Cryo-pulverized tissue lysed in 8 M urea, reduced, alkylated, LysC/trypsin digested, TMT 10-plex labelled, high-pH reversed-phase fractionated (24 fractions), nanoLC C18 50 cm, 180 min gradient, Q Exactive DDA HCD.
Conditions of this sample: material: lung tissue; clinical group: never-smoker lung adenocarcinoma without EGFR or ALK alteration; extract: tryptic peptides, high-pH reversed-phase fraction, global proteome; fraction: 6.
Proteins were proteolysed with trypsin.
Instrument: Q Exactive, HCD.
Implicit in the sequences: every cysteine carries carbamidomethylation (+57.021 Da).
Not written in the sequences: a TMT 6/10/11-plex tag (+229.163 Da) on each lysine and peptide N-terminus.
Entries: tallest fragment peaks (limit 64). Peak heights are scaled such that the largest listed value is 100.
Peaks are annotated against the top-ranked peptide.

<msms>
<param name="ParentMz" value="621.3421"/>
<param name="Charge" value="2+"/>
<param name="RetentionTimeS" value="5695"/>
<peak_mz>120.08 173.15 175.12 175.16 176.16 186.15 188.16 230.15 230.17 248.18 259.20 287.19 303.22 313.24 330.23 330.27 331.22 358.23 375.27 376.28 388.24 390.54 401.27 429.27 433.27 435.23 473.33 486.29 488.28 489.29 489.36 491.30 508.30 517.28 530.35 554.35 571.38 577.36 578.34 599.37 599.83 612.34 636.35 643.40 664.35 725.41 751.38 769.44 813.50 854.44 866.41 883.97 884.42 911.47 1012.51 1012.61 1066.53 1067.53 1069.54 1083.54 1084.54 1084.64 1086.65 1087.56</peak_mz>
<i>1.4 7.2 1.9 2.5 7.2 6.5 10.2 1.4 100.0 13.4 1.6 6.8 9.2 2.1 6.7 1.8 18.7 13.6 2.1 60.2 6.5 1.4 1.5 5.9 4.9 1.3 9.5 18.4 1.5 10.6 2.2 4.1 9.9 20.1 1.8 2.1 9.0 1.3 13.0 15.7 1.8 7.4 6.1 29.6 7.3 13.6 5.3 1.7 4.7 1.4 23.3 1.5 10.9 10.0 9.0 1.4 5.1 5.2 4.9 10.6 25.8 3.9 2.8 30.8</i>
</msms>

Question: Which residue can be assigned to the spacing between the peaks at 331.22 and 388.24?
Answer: The match is glycine (G): gap 57.02, residue mass 57.02.

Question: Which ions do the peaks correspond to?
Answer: {"120.08": "F immonium", "230.17": "cleaved tag", "303.22": "a(1)", "331.22": "b(1)", "376.28": "y(1)", "388.24": "b(2)", "489.29": "a(3)", "491.30": "y(2)", "517.28": "b(3)", "578.34": "y(3)", "612.34": "precursor-18(2+)", "636.35": "a(4)", "664.35": "b(4)", "725.41": "y(4)", "751.38": "b(5)", "866.41": "b(6)", "911.47": "y(6)"}

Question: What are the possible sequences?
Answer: TGEFSDK
Conf.: confident

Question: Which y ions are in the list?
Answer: y1, y2, y3, y4 and y6.

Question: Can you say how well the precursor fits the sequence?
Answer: Theoretical m/z = 621.3425, thus error = -0.7 ppm.

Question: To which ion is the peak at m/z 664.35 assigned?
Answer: m/z 664.35, ion b(4), the first 4 residues (TGEF), charge 1+.